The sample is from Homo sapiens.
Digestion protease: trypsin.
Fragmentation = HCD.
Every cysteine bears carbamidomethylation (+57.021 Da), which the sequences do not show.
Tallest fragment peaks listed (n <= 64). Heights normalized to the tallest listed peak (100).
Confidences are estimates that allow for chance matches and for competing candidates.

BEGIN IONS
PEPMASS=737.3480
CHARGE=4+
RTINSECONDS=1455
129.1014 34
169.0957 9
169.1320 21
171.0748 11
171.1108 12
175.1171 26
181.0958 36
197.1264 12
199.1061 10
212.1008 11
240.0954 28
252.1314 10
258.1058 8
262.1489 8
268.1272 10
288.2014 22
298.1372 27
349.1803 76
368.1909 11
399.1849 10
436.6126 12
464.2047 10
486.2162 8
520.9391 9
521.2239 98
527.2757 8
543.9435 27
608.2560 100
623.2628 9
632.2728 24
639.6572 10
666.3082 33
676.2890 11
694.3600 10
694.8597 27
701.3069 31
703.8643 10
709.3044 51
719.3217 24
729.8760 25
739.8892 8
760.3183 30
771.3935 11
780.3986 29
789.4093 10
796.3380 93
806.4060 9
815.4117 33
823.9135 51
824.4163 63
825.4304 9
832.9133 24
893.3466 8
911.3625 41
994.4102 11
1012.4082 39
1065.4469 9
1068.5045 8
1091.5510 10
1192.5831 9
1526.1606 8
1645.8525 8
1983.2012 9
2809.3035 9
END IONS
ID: QEKPAEKPAETPVATSPTATDSTSGDSSR selected as M+1 - probable, 90%
Calculated mass: 2944.3898 Da
Share of listed intensity explained: 71%
Stretches of unproven order: Q1-E2, K3-T15, P17-A19
Fragment assignments:
| m/z | ion |
|---|---|
| 175.12 | y1+ |
| 262.15 | y2+ |
| 349.18 | y3+ |
| 464.20 | y4+ |
| 521.22 | y5+ |
| 608.26 | y6+ |
| 709.30 | y7+ |
| 796.34 | y8+ |
| 911.36 | y9+ |
| 1012.41 | y10+ |
| 258.11 | b2+ |
| 789.41 | b15++ |
| 832.91 | b16++ |
| 893.35 | y9-H2O+ |
| 632.27 | y13-H2O++ |
| 240.10 | b2-H2O+ |
| 368.19 | b3-H2O+ |
| 666.31 | b6-NH3+ |
| 1192.58 | b11-NH3+ |
| 694.36 | b13-H2O++ |
| 729.88 | b14-H2O++ |
| 780.40 | b15-H2O++ |
| 823.91 | b16-H2O++ |
| 824.42 | b16-NH3++ |
| 169.10 | PA internal |
| 169.13 | PV-CO internal |
| 171.11 | VA internal |
| 181.10 | TP-H2O internal |
| 197.13 | PV internal |
| 199.11 | TP internal |
| 298.14 | PAE internal |
| 399.18 | PAET internal |
| 486.22 | PTATD internal |
| 694.86 | b13-H2O++ M+1 |